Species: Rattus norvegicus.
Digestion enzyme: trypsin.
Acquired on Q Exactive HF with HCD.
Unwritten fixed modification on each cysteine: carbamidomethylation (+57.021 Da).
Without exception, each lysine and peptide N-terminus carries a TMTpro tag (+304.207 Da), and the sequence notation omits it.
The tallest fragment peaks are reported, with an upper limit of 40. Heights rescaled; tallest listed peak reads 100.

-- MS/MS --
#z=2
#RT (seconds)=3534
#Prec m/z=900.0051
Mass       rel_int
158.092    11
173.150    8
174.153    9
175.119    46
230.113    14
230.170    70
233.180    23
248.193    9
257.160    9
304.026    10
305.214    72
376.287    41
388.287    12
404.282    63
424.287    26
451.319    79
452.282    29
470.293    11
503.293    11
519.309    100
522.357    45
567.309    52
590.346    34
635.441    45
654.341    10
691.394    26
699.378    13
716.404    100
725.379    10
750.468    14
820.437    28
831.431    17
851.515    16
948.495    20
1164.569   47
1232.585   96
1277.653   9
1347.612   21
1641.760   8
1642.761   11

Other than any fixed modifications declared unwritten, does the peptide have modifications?
No, nothing to report.

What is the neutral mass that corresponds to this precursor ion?
1797.996 Da, obtained as 2 × (m/z − 1.00728).

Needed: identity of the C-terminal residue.
That is lysine (K).

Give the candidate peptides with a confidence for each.
#1 VDATEQTDLAK	firm

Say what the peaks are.
230.113 internal-QT; 305.214 whole tag; 376.287 a1; 404.282 b1; 451.319 y1; 519.309 b2; 522.357 y2; 590.346 b3; 635.441 y3; 691.394 b4; 750.468 y4; 820.437 b5; 851.515 y5; 948.495 b6; 1164.569 b8; 1277.653 b9

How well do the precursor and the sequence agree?
That is an error of -0.7 ppm, since the calculated m/z is 900.0057.

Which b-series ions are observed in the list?
b1, b2, b3, b4, b5, b6, b8 and b9.

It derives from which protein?
Protein disulfide-isomerase A4 (Pdia4, P38659), residues 233 to 243.